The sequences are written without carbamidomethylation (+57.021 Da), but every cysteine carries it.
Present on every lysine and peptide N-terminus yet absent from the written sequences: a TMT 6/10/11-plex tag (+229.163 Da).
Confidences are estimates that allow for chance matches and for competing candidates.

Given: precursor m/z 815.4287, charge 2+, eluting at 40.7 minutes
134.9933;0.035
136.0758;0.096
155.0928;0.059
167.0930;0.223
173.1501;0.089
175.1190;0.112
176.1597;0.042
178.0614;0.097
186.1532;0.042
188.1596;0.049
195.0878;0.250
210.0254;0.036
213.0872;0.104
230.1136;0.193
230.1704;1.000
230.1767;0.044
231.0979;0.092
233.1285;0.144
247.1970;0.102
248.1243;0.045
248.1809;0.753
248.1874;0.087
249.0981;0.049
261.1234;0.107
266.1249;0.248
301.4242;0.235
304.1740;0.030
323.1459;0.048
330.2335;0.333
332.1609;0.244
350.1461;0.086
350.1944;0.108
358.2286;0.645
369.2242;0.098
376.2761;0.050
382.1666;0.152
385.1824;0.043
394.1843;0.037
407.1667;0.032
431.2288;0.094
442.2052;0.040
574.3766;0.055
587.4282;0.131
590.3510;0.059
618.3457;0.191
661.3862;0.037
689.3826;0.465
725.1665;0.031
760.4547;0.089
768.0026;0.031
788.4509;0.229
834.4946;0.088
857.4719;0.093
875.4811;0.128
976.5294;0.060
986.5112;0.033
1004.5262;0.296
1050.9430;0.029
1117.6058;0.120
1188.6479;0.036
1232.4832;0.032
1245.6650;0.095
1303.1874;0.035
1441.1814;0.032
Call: QPYAVSELAGHQT (almost certain)
Monoisotopic mass: 1628.8361 Da | Mass error: +4.1 ppm | Share of listed intensity explained: 58% | Bonds covered: 10 of 12 | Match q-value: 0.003 | Protein: Large ribosomal subunit protein uL4 (Rpl4, Q9D8E6) | Protein positions: 50-62 | Stretches of unproven order: P2-Y3, Q12-T13
Marked peaks: 230.17 = intact tag; 358.23 = b1+; 689.38 = b4+; 330.23 = a1+; 1004.53 = b7+; 266.12 = internal-AGH; 332.16 = internal-PYA; 788.45 = b5+; 230.11 = y2-H2O+; 618.35 = b3+; 875.48 = b6+; 1117.61 = b8+; 136.08 = immonium Y; 1245.67 = b10+; 431.23 = internal-PYAV; 857.47 = b6-H2O+; 231.10 = y2-NH3+; 760.45 = a5+; 976.53 = a7+; 590.35 = a3+; 323.15 = internal-GHQ; 248.12 = y2+; 385.18 = y3+; 442.21 = y4+; 661.39 = a4+; 394.18 = internal-AGHQ; 1188.65 = b9+; 986.51 = b7-H2O+

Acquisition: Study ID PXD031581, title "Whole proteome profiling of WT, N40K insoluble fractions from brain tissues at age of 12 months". Taxon: Mus musculus. Conditions of this sample: run type: fraction series; material: hippocampus; time: 12 months of age; extract: RIPA-insoluble fraction (8 M urea, 2% SDS); tmt mix: wild type and N40K transgenic; fraction: 36. Protease used: trypsin. Instrument used: Q Exactive HF. Fragmentation used: HCD.